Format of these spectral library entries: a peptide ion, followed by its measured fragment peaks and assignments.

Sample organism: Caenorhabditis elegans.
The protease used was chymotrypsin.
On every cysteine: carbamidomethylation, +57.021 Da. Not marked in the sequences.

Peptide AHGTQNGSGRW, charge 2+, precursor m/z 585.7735
110.071 12 immonium H
120.081 2
129.102 8
136.076 3
136.087 5
159.076 3 int(GT)
159.092 2 immonium W
164.082 3
166.061 12
181.108 24 a2+
182.082 2
187.071 2
192.077 23
195.088 7 int(HG)
205.097 2 y1+
209.103 60 b2+
230.114 2 int(TQ)
248.114 2 b3-H2O+
266.125 11 b3+
284.136 2
344.172 2 y2-NH3+
349.163 2 b4-H2O+
367.173 3 b4+
405.718 2
418.221 2 y3+
460.194 2
490.237 2
497.284 2
505.252 2 y4+
526.000 3
555.248 3
562.274 8 y5+
594.275 3
618.295 3
659.289 3 y6-NH3+
676.316 9 y6+
705.308 2
719.348 2
758.355 4
776.364 19
786.361 2 y7-H2O+
787.348 5 y7-NH3+
804.374 12 y7+
837.360 2
839.410 2
887.409 4 y8-H2O+
895.413 2
905.423 16 y8+
913.425 5
927.406 2
931.414 3
940.455 4
944.432 8 y9-H2O+
949.425 15 b10-NH3+
962.443 100 y9+
973.497 5
984.460 3
1064.465 2
1081.493 8 y10-H2O+
1099.494 2
1099.505 26 y10+
1117.492 5
1135.504 29
1152.534 3
Chance of being right: 0.99

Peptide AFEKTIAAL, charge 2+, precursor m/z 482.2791
115.087 7 int(AA-CO)
120.081 67 immonium F
122.081 6
129.102 25
132.102 100 y1+
143.082 14 int(AA)
155.118 12
157.134 14
166.087 6
183.149 5
185.129 7 y2-H2O+
187.144 9 int(TI-CO)
191.118 99 a2+
203.139 50 y2+
215.140 9 int(TI)
219.113 39 b2+
240.135 23 int(EK-H2O)
258.146 22 int(EK)
277.119 6 int(FE)
286.177 17 int(TIA)
300.930 5
311.172 10
323.172 6
329.183 21
341.182 8 int(EKT-H2O)
348.157 9 b3+
357.215 11 int(TIAA)
359.194 9 int(EKT)
365.182 6
383.278 9
400.222 6
412.221 9
414.272 15 int(KTIA)
430.232 5
444.283 8
454.268 6
454.351 31
472.279 6 int(EKTI)
476.252 16 b4+
485.310 11
497.310 8
515.264 6
515.320 7
525.305 10
529.277 5
541.278 13
543.316 10
547.289 9
559.290 18 b5-H2O+
577.300 21 b5+
596.343 9
603.316 5
614.353 8
616.407 9 y6+
630.328 13
648.337 12
662.389 21 a6+
672.375 13 b6-H2O+
690.385 16 b6+
701.367 7
743.412 14 b7-H2O+
745.449 10 y7+
761.423 22 b7+
832.461 5 b8+
Chance of being right: 0.99

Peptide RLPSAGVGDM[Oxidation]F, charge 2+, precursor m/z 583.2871
110.071 8
120.081 27 immonium F
129.102 21
136.076 10
156.077 4
157.108 6
165.055 5
166.086 15 y1+
173.128 4
182.081 12
183.149 7
199.071 5
201.123 4
207.113 13
216.097 8 int(SAG)
224.139 8
225.171 7
226.118 5
231.112 4
242.197 14 a2+
244.092 4
244.129 10
247.109 6
249.123 18 y2-CH4SO+
253.166 5 b2-NH3+
256.093 6
263.069 10
267.116 7
270.192 18 b2+
272.123 4 int(VGD)
279.134 6
289.161 4
291.672 4 b6++
293.113 7
313.121 21 y2+
320.091 19 int(GDM[Oxidation])
357.155 4
363.082 6
364.150 6 y3-CH4SO+
403.161 12
418.225 4 b9-H2O++
421.173 7 y4-CH4SO+
454.277 11 b4+
475.226 18
497.319 12 a5+
525.315 16 b5+
554.342 5
588.311 5
613.367 5
653.410 73 a7+
681.405 37 b7+
699.344 4
710.433 7 a8+
738.426 22 b8+
755.452 5
781.468 8
853.454 100 b9+
936.490 8 b10-CH4SO+
954.501 10
1000.490 8 b10+
1037.554 8
1055.565 12
1083.559 25
1101.571 32
Chance of being right: 0.99

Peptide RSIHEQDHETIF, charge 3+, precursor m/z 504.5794
129.102 36
131.082 5
136.076 6
159.077 16
166.086 32 y1+
173.128 8
175.119 4
187.144 5
195.113 5
201.124 7
210.025 5
215.139 7
217.082 4
226.119 13
244.129 8
247.646 6 b4++
253.166 6
283.141 5
292.130 5
310.152 4
338.662 11
357.225 9 b3+
373.209 6
385.221 5
396.710 11
401.694 6
405.213 5
430.752 8
445.711 10
484.272 4
494.283 7 b4+
499.264 21
506.309 11
591.300 12
598.330 5
607.358 48
608.327 61
623.326 7 b5+
636.322 44
648.321 7
658.365 8
665.349 28
693.344 85
695.386 9
735.452 21
764.417 18
768.411 5
814.489 6
842.484 14
849.496 25
866.412 43 b7+
889.492 6
906.518 22
907.439 48
971.530 9
975.477 42 a8+
1003.472 33 b8+
1007.556 100
1104.523 11 a9+
1132.515 39 b9+
1187.551 4
1197.541 7
1215.551 30 b10-H2O+
1233.563 15 b10+
Chance of being right: 0.99